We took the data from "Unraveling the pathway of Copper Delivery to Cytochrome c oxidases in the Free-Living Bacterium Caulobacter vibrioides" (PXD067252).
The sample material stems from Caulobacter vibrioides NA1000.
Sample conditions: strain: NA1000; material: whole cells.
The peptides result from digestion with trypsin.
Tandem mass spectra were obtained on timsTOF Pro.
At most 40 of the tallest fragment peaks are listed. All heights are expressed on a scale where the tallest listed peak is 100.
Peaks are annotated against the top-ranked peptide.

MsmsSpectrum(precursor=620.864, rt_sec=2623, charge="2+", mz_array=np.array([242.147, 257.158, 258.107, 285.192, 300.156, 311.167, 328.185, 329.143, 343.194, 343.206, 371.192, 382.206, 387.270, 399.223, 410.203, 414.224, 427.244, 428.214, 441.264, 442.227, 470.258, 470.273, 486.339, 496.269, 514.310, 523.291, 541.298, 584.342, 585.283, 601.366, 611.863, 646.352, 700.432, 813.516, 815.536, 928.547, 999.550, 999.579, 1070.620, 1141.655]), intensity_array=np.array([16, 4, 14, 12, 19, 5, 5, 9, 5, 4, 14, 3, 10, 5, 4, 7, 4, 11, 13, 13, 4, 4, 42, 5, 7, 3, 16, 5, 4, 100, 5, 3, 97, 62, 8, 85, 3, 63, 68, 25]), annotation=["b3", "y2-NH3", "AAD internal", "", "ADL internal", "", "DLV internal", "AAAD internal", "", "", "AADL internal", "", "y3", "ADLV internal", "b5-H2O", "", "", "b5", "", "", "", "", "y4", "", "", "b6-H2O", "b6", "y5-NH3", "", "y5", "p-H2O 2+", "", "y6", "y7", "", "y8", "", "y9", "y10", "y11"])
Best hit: VAAADLVDVLVR
Confidence: 99%
Formula: C55H97N15O17
Monoisotopic mass: 1239.7187 Da
Share of listed intensity explained: 87%
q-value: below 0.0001
Neutral mass: 1239.713 Da